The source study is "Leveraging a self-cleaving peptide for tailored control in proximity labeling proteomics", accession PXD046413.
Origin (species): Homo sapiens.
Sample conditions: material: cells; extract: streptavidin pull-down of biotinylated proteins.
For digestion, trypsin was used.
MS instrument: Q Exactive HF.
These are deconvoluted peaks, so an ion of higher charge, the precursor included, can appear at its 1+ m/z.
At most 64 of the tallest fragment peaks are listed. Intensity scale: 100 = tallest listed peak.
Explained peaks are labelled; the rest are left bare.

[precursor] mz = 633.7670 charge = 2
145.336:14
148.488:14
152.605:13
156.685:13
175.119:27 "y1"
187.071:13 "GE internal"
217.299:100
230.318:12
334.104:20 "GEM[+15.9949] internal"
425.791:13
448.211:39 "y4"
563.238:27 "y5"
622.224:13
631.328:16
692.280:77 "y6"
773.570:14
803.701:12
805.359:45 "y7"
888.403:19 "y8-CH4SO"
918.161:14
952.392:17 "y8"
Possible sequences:
1. GAGEM[+15.9949]LEDGSER	almost certain
Molecular formula: C48H79N15O23S
Calculated monoisotopic mass: 1265.5194 Da
Precursor mass error: +0.0 ppm
Share of listed intensity explained: 53%
Neutral mass: 1265.519 Da